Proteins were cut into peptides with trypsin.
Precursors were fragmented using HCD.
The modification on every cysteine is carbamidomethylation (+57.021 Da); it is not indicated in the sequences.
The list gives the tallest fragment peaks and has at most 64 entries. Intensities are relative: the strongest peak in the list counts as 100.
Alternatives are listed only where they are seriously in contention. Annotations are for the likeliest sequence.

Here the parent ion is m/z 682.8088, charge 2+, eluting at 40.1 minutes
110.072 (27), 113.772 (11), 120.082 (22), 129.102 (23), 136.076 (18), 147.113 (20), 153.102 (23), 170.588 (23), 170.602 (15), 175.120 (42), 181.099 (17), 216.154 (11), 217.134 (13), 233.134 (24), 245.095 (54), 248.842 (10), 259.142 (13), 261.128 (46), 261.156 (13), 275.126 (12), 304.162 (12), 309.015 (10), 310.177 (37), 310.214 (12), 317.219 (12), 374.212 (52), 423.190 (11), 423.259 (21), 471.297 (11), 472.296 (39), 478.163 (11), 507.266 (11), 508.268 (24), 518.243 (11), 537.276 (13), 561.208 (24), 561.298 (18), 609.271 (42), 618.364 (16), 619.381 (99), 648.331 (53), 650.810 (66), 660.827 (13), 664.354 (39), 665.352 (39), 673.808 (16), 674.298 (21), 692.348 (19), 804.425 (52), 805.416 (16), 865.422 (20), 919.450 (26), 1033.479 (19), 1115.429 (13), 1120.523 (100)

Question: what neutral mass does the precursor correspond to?
Mass (neutral) 1363.603 Da, computed as (m/z − 1.00728) × 2.

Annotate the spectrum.
y1 +R at 175.120; y2 +E at 304.162; y5 +SAV at 561.298; y6 +S at 648.331; y8 +GV at 804.425; y9 +D at 919.450; y11 +SN at 1120.523; b2 +PM(+15.99) at 245.095; b2-64 at 181.099; precursor-64(2+) at 650.810; precursor-18(2+) at 673.808; precursor-17(2+) at 674.298

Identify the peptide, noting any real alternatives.
PM(+15.99)SNDGVSSAVER
Estimated confidence: almost certain

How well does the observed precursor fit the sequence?
Compared with the calculated m/z (682.8092), the error amounts to -0.5 ppm.

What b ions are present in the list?
b2.